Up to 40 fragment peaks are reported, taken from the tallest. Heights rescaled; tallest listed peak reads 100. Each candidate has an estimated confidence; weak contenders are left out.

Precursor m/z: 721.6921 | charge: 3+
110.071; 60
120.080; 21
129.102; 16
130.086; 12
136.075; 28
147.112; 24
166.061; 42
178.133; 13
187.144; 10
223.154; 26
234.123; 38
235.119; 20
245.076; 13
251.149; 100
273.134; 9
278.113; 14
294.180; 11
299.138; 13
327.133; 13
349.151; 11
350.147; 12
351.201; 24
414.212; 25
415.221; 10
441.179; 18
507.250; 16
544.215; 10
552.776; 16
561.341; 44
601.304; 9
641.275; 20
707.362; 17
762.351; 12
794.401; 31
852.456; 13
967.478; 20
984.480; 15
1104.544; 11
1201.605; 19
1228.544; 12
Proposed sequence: LHYYNAVTPHDYQPLGFK
Probability: 99%
Modified residues: none; Error: -1.9 ppm; Share of listed intensity explained: 71%; Backbone bonds with an ion: 11 of 17
Explained peaks:
110.071: H immonium
120.080: F immonium
129.102: y1-H2O+
130.086: y1-NH3+
136.075: Y immonium
147.112: y1+
223.154: a2+
235.119: int. PH
251.149: b2+
278.113: int. YN
294.180: y2+
299.138: int. YY-CO
327.133: int. YY
349.151: int. YNA
350.147: int. PHD
351.201: y3+
414.212: b3+
441.179: int. YYN
544.215: int. HDYQ
552.776: y9++
561.341: y5+
601.304: y10++
762.351: b6+
852.456: y7+
967.478: y8+
1104.544: y9+
1201.605: y10+

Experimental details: Conditions of this sample: run type: standard. Method used for fragmentation: HCD. Source: synthetic peptides.